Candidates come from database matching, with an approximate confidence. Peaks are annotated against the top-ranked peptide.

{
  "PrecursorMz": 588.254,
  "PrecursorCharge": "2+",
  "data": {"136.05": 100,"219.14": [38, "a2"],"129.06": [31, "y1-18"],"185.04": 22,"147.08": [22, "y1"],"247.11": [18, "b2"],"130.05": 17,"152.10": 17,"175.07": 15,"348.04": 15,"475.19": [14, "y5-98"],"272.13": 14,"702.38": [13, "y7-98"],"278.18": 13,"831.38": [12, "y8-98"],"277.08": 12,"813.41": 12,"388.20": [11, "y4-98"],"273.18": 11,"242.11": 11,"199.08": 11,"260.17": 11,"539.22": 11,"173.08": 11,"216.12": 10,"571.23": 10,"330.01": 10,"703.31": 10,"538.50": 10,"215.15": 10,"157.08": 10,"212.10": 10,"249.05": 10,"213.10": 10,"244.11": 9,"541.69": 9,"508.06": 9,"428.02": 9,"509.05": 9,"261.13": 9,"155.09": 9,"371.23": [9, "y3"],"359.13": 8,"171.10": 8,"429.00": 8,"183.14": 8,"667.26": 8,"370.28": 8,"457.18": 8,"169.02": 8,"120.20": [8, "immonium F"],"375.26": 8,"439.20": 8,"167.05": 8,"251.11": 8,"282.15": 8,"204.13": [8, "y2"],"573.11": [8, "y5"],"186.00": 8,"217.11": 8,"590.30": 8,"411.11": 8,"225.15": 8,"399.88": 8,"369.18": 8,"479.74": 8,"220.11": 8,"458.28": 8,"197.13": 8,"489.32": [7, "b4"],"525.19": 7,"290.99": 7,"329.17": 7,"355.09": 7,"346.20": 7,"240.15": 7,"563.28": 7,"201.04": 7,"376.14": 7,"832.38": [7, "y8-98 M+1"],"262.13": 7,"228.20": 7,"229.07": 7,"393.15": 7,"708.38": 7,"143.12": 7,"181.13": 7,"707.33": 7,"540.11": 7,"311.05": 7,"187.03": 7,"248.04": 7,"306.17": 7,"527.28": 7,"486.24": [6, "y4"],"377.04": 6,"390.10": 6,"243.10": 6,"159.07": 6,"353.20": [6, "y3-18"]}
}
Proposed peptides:
- VFELNSDS[+79.9663]GK (prob. 0.80)
- VFELNS[+79.9663]DSGK (prob. 0.20)
The fragments leave the site open.
Taxon: Mus musculus

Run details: Organism: Mus musculus. Measured on Orbitrap Fusion Lumos. Low-resolution MS/MS; allow 0.5 m/z on fragment masses.